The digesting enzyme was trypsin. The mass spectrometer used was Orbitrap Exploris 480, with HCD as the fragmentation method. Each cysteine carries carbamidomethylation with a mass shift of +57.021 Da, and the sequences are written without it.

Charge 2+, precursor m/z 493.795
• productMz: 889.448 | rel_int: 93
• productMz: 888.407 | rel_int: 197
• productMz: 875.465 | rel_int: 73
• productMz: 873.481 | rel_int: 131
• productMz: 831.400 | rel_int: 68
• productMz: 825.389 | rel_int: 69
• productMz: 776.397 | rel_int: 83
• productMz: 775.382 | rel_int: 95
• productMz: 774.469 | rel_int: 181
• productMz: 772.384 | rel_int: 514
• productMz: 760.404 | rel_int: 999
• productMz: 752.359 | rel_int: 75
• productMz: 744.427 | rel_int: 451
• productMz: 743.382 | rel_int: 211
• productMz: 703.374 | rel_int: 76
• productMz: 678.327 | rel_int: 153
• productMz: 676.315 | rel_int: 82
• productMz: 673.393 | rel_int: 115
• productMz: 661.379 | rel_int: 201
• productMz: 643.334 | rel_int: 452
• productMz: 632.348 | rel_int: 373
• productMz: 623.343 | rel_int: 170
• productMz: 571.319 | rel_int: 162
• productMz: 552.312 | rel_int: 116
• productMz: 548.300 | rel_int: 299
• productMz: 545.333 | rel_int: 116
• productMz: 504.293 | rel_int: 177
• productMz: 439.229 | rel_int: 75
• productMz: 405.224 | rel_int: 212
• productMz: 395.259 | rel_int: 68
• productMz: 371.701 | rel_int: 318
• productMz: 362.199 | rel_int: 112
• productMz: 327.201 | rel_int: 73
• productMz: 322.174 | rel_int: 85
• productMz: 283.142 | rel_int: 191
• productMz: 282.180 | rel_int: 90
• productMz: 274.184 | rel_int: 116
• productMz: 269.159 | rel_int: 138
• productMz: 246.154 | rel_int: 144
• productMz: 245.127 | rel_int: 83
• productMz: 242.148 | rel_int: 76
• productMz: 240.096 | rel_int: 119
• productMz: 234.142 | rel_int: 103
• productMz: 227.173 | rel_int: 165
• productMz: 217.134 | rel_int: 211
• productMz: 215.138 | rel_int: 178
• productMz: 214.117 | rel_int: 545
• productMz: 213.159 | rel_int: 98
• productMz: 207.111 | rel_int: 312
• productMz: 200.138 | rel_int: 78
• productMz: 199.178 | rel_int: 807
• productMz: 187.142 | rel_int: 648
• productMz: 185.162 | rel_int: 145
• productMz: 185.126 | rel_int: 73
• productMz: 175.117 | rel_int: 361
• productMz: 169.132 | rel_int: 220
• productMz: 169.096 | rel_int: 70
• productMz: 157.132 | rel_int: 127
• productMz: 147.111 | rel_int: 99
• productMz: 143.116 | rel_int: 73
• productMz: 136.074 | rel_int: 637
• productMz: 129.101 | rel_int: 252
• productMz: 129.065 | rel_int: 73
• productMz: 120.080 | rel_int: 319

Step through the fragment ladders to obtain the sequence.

Precursor m/z 493.795 at 2+ works out to 985.575 Da neutral mass.

Starting from water plus a proton (19.018), the y series reads from the C-terminus:
y1 175.117: +156.099 = R
y2 274.184: +99.067 = V
y3 405.224: +131.040 = M
y4 504.293: +99.069 = V
y5 632.348: +128.055 = Q
y6 760.404: +128.056 = Q
y7 873.481: +113.077 = L/I
Subtract the last y ion from the whole peptide (MH+): 113.10 = L/I

So the match is LIQQVMVR, and its mass works out to 985.574 Da. The steps do not tell L from I, so the letters chosen there are not shown by the ladders.

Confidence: 0.99
Marked peaks:
y6	760.40
a2	199.18
y5	632.35
y1	175.12
y3	405.22
y6-NH3	743.38
y4	504.29
b2	227.17
y7	873.48
y2	274.18
Likely interfering peptide: LMAQGVTLR, 2+, precursor 494.78. Ions: b2 245.13, y5 545.33, y6 673.39, y7 744.43, y8 875.47